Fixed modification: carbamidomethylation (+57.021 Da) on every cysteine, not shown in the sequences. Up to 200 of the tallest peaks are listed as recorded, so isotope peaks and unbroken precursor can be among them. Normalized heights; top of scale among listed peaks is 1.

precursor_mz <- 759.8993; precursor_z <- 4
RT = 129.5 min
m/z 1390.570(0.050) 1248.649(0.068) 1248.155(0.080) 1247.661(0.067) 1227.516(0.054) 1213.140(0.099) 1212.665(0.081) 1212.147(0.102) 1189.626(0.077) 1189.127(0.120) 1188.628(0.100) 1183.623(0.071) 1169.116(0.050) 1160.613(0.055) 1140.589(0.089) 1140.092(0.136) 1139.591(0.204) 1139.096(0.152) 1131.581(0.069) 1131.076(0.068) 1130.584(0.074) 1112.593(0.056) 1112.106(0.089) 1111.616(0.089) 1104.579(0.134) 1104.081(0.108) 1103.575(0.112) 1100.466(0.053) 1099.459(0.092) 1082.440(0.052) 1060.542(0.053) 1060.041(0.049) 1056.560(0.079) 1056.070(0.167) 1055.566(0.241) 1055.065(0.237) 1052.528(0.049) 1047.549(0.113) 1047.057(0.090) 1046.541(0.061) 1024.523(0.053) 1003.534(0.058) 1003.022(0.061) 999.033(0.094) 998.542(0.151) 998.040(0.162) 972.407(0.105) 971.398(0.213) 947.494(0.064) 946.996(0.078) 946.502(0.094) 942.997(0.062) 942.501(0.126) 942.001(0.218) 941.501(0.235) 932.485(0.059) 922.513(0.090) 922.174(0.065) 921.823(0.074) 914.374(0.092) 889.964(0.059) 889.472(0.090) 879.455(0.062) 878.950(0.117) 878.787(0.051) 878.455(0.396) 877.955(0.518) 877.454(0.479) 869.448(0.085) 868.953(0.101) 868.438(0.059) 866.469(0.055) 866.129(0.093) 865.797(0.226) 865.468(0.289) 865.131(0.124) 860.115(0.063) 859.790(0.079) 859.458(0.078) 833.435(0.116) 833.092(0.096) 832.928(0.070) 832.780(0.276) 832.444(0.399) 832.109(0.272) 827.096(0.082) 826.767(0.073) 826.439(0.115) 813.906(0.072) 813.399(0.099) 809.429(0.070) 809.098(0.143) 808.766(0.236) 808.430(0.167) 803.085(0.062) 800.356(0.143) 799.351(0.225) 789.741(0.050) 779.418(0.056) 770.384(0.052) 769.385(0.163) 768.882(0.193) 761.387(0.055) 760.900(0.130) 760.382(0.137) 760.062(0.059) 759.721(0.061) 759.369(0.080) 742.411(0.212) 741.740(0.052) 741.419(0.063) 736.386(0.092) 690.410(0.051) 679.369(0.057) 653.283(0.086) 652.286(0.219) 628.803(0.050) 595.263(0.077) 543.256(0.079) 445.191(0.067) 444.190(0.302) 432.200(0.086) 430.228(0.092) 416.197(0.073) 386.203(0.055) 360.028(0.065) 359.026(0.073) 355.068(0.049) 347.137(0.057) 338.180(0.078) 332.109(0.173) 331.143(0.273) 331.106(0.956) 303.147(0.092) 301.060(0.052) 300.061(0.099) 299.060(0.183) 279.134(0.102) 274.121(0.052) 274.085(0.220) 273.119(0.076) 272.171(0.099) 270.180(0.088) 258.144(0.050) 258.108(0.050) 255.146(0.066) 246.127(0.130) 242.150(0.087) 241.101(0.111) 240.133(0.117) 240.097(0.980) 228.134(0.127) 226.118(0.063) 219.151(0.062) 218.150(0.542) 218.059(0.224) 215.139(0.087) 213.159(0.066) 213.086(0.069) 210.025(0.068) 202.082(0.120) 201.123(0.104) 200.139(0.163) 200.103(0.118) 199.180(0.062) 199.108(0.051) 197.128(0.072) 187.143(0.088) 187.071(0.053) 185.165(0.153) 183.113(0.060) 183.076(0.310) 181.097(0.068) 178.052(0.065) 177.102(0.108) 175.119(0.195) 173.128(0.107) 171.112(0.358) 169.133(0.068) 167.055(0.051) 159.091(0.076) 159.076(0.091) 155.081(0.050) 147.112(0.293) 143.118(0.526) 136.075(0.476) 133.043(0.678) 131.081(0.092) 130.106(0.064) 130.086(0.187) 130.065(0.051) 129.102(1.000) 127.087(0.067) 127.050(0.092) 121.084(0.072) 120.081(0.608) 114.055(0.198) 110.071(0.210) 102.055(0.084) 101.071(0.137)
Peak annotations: 102.055 -> imm E, 114.055 -> b1, 129.102 -> y1-H2O, 130.086 -> y1-NH3, 130.106 -> y1-H2O M+1, 133.043 -> imm C(cam), 147.112 -> y1, 200.139 -> y2-H2O, 201.123 -> y2-NH3, 218.150 -> y2, 219.151 -> y2 M+1, 240.133 -> internal VAS-H2O, 258.144 -> internal VAS, 270.180 -> internal GLV, 273.119 -> internal ASN, 274.085 -> b2, 331.106 -> b3, 331.143 -> internal CGL, 332.109 -> b3 M+1, 386.203 -> internal ASNL, 416.197 -> a4, 430.228 -> y4, 444.190 -> b4, 445.191 -> b4 M+1, 543.256 -> b5, 779.418 -> y21(3+), 808.430 -> y22(3+), 808.766 -> y22(3+) M+1, 809.098 -> y22(3+) M+2, 809.429 -> y22(3+) M+3, 832.109 -> y23(3+), 832.444 -> y23(3+) M+1, 832.780 -> y23(3+) M+2, 865.131 -> y24(3+), 865.468 -> y24(3+) M+1, 865.797 -> y24(3+) M+2, 866.129 -> y24(3+) M+3, 868.438 -> y16-H2O(2+), 877.454 -> y16(2+), 877.955 -> y16(2+) M+1, 878.455 -> y16(2+) M+2, 878.950 -> y16(2+) M+3, 932.485 -> y17-H2O(2+), 941.501 -> y17(2+), 942.001 -> y17(2+) M+1, 942.501 -> y17(2+) M+2, 942.997 -> y17(2+) M+3, 998.040 -> y18(2+), 998.542 -> y18(2+) M+1, 1046.541 -> y19-NH3(2+), 1055.065 -> y19(2+), 1055.566 -> y19(2+) M+1, 1056.070 -> y19(2+) M+2, 1111.616 -> y20(2+), 1212.147 -> y22(2+), 1247.661 -> y23(2+), 1248.155 -> y23(2+) M+1, 1248.649 -> y23(2+) M+2
Proposed peptide: (+42.01)-ACGLVASNLNLKPGECLRVRGEVAPDAK
ID confidence: 0.99
Modified residues: acetylation on the N-terminus
Formula: C128H218N40O41S2
Calculated mass: 3035.5645 Da
Mass error: +1.2 ppm
Share of listed intensity explained: 44%
Source protein: Galectin-1 (LGALS1, P09382)
Species: Homo sapiens
Stretches of unproven order: P13-A24, P25-D26

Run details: Species: Homo sapiens. Experimental condition: material: peripheral blood mononuclear cells; treatment: inflammatory stimulation plus dexamethasone; extract: cytoplasmic proteins. Digest: trypsin. These are HCD spectra.